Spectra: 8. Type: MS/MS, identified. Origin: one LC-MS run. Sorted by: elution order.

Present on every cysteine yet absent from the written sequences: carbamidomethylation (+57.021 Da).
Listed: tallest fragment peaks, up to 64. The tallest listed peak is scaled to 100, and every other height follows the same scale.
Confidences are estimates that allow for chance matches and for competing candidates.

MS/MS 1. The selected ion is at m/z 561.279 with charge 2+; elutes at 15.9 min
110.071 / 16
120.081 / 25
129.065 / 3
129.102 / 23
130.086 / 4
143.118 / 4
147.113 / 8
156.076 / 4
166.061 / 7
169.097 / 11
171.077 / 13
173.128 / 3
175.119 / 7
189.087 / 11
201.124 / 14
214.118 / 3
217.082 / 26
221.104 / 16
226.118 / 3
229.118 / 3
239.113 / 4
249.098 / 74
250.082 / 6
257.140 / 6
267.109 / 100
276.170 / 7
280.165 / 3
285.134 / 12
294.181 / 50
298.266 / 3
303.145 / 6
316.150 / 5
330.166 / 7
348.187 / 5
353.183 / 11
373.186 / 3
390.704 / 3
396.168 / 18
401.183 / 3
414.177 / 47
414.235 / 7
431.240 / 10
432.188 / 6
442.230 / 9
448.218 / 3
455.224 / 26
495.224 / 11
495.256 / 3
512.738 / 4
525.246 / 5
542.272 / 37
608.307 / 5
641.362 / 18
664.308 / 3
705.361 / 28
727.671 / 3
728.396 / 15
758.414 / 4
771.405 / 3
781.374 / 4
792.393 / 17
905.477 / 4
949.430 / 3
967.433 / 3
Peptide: TDISPLM(ox)NSK
Est. probability: 99%
Formula: C46H80N12O18S
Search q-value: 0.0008
Ion assignments:
705.361  y6
217.082  b2
129.102  y1-H2O
641.362  y6-CH4SO
792.393  y7
728.396  y7-CH4SO
495.224  y4
353.183  y6(2+)
189.087  a2
147.113  y1
330.166  b3
608.307  y5
348.187  y3
905.477  y8
130.086  y1-NH3

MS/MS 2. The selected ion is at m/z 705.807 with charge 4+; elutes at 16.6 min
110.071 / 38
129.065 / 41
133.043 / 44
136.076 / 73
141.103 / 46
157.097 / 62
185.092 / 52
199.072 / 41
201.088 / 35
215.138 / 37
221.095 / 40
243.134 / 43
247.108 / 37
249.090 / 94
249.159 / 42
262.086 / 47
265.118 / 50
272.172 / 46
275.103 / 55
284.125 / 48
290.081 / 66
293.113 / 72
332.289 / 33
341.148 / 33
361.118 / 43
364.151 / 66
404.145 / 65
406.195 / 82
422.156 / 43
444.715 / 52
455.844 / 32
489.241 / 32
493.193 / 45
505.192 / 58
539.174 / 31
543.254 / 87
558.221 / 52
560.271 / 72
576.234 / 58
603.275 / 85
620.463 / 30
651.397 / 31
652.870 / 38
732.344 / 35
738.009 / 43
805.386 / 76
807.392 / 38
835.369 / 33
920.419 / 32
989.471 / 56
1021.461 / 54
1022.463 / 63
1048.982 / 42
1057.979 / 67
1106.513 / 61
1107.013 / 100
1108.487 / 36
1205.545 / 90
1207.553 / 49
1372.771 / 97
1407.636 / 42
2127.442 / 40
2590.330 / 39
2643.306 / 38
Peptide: M(ox)TCEAPPSVEHGTTTPSSEVYHSGDK
Est. probability: 90%
Formula: C116H178N32O46S2
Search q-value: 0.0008
Ion assignments:
1107.013  y21(2+) iso1
249.090  b2
1205.545  y11
543.254  y5
603.275  y11(2+)
406.195  y4
805.386  y7
136.076  immonium Y
1057.979  y20(2+)
1022.463  y9 iso1
1106.513  y21(2+)
1021.461  y9
185.092  b2-CH4SO
133.043  immonium C(cam)
738.009  y21(3+)
361.118  internal CEA
1407.636  y13
1048.982  y20-H2O(2+)
221.095  a2
110.071  immonium H
1108.487  y10

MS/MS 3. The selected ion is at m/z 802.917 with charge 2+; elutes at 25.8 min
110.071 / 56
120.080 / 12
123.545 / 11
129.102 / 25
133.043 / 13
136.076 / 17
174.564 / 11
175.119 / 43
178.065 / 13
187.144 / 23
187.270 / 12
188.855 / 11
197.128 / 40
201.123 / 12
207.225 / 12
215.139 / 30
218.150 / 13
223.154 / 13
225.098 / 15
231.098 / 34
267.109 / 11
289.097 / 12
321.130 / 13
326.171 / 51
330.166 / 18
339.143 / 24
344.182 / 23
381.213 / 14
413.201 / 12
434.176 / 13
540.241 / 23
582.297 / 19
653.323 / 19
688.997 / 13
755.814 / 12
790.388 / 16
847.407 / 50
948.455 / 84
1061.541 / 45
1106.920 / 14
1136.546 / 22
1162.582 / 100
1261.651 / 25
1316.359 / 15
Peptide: ITEVTLTGHISYDR
Est. probability: 99%
Formula: C70H113N19O24
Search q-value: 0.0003
Ion assignments:
1162.582  y10
948.455  y8
110.071  immonium H
326.171  b3-H2O
847.407  y7
1061.541  y9
175.119  y1
197.128  b2-H2O
231.098  internal TE
215.139  b2
1261.651  y11
540.241  y4
187.144  a2
344.182  b3
653.323  y5
330.166  internal TEV
136.076  immonium Y
790.388  y6
201.123  internal VT

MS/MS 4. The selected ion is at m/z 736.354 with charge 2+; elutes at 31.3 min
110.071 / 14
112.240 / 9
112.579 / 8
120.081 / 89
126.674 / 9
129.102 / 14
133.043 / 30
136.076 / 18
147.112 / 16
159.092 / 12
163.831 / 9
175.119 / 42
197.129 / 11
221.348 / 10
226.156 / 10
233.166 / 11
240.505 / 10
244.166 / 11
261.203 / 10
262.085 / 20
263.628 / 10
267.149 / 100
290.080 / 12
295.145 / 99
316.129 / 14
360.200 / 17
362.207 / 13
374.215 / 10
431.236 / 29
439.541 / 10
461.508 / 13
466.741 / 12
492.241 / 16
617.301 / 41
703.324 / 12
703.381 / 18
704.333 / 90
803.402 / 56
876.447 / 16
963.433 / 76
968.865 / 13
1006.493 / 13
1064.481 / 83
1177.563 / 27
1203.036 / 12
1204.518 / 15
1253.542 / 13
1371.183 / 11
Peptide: FFLTCVSGEAGAGR
Est. probability: 99%
Formula: C64H98N18O20S
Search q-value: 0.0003
Ion assignments:
267.149  a2
295.145  b2
704.333  y8
120.081  immonium F
1064.481  y11
963.433  y10
803.402  y9
175.119  y1
617.301  y7
133.043  immonium C(cam)
431.236  y5
1177.563  y12
262.085  internal TC
360.200  y4
362.207  internal FLT

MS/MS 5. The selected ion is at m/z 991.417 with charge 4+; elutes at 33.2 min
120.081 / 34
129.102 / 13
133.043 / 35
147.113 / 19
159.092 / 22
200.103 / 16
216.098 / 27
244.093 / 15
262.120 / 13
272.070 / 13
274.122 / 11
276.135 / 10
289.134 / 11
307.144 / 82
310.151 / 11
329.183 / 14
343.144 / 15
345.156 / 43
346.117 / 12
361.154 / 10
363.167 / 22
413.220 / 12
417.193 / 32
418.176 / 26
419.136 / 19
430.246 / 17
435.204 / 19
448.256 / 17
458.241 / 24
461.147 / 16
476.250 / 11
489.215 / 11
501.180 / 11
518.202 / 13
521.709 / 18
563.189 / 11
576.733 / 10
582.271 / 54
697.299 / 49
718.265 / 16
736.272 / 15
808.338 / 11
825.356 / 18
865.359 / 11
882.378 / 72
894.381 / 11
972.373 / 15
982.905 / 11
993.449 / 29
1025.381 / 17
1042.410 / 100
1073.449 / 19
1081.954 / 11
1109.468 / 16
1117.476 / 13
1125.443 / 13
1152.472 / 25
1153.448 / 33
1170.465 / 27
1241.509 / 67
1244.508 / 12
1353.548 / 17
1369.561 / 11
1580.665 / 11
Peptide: FGGTICSGNVWDQASCHSPTACLSQAQCGQDFQCK
Est. probability: 99%
Formula: C162H244N50O57S5
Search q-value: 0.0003
Ion assignments:
1042.410  y8
307.144  y2
882.378  y7
1241.509  y10
582.271  y4
697.299  y5
345.156  b4-H2O
133.043  immonium C(cam)
120.081  immonium F
1153.448  y9-NH3
417.193  y3-H2O
993.449  b10
216.098  internal SQ
1170.465  y9
418.176  y3-NH3
458.241  b5-H2O
363.167  b4
159.092  immonium W
435.204  y3
1073.449  b20-NH3(2+)
419.136  internal CSGN
147.113  y1
825.356  y6
521.709  y8(2+)
448.256  a5
1025.381  y8-NH3
461.147  internal CGQD
200.103  internal QA
244.093  internal DQ
343.144  internal ICS-H2O
329.183  internal LSQ
1117.476  b21(2+)
262.120  b3
129.102  y1-H2O
346.117  internal QCG
865.359  y14(2+)
476.250  b5
1081.954  b20(2+)
982.905  b18(2+)
1369.561  y11
808.338  y6-NH3
894.381  b9
274.122  internal IC
489.215  internal CLSQ
289.134  y2-H2O
276.135  internal FQ
576.733  y9-H2O(2+)
361.154  internal ICS

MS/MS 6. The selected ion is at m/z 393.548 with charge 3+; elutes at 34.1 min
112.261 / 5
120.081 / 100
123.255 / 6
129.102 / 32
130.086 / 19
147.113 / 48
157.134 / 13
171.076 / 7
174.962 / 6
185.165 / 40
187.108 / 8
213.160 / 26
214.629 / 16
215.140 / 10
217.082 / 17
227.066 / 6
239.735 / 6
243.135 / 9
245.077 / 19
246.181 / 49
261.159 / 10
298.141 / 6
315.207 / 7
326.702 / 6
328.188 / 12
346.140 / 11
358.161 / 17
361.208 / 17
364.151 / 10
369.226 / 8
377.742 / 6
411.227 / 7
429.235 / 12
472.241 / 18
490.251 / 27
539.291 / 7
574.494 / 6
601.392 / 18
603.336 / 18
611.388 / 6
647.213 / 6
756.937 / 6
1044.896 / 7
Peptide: LVDTFLEDVK
Est. probability: 99%
Formula: C54H87N11O18
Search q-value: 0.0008
Ion assignments:
120.081  immonium F
246.181  y2
147.113  y1
185.165  a2
129.102  y1-H2O
490.251  y4
213.160  b2
245.077  internal ED
130.086  y1-NH3
603.336  y5
472.241  y4-H2O
217.082  internal DT
358.161  internal LED
361.208  y3
328.188  b3
429.235  b4
346.140  internal DTF-H2O
215.140  internal LE-CO
364.151  internal DTF
261.159  internal FL
243.135  internal LE
411.227  b4-H2O
227.066  internal ED-H2O

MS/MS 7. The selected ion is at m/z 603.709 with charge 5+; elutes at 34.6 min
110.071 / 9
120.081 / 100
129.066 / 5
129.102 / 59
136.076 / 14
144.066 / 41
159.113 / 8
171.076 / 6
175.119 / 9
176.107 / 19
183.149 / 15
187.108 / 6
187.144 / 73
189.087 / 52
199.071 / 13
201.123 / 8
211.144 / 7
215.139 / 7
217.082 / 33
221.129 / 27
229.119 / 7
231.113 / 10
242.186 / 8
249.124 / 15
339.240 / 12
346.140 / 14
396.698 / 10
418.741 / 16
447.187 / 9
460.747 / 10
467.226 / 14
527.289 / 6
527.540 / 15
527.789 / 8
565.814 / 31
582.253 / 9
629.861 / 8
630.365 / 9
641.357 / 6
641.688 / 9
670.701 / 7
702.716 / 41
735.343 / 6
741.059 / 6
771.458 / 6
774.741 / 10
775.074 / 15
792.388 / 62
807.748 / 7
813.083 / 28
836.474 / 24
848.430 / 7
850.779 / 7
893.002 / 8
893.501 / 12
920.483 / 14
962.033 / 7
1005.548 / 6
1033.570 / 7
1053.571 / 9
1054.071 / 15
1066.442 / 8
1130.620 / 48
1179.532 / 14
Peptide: DTFTIDTDPSHNEGIIKPIKPLDYER
Est. probability: 99%
Formula: C134H208N34O45
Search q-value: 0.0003
Ion assignments:
120.081  immonium F
187.144  internal TI-CO
792.388  y6
189.087  a2
1130.620  y9
702.716  y18(3+)
217.082  b2
565.814  y9(2+)
813.083  y21(3+)
221.129  internal TF-CO
1054.071  y18(2+) iso1
183.149  internal PI-CO
775.074  y20(3+) iso1
249.124  internal TF
467.226  y3
920.483  y7
346.140  b3-H2O
136.076  immonium Y
199.071  b2-H2O
339.240  internal IKP
893.501  y15(2+) iso1
231.113  internal TF-H2O
774.741  y20(3+)
460.747  y7(2+)
396.698  y6(2+)
110.071  immonium H
1053.571  y18(2+)
447.187  b4-H2O
582.253  y4
641.688  y16(3+) iso1
175.119  y1
630.365  y10(2+) iso1
629.861  y10(2+)
242.186  internal IK
201.123  internal ID-CO
893.002  y15(2+)
229.119  internal ID
211.144  internal PI
850.779  y22(3+)
1033.570  y8
215.139  internal TI
771.458  y13(2+)
741.059  y19(3+)
641.357  y16(3+)

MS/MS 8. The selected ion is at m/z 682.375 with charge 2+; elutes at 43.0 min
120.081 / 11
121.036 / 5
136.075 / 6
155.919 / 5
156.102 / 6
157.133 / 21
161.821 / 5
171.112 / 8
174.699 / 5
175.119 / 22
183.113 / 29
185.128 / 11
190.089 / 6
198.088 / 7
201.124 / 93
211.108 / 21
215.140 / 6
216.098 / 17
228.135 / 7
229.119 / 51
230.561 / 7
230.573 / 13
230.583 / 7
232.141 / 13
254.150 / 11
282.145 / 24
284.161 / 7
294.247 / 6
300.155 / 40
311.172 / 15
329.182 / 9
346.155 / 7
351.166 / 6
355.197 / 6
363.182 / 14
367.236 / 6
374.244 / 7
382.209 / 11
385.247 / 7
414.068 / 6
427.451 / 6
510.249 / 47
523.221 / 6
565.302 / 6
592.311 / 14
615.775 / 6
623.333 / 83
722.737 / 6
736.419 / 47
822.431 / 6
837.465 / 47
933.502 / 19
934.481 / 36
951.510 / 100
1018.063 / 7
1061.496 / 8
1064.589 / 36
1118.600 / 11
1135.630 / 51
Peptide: EVALNTIIFMGR
Est. probability: 99%
Formula: C61H102N16O17S
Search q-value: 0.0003
Ion assignments:
951.510  y8
201.124  a2
623.333  y5
229.119  b2
1135.630  y10
510.249  y4
837.465  y7
736.419  y6
300.155  b3
934.481  y8-NH3
1064.589  y9
282.145  b3-H2O
175.119  y1
211.108  b2-H2O
157.133  internal AL-CO
933.502  y8-H2O
216.098  internal NT
311.172  internal LNT-H2O
363.182  y3
232.141  y2
1118.600  y10-NH3
120.081  immonium F
185.128  internal AL
329.182  internal LNT
171.112  internal VA
374.244  internal IIF
228.135  internal LN
346.155  y3-NH3
198.088  internal NT-H2O
215.140  internal TI

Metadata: Peptides were generated by digestion with trypsin. These spectra were measured on Q Exactive.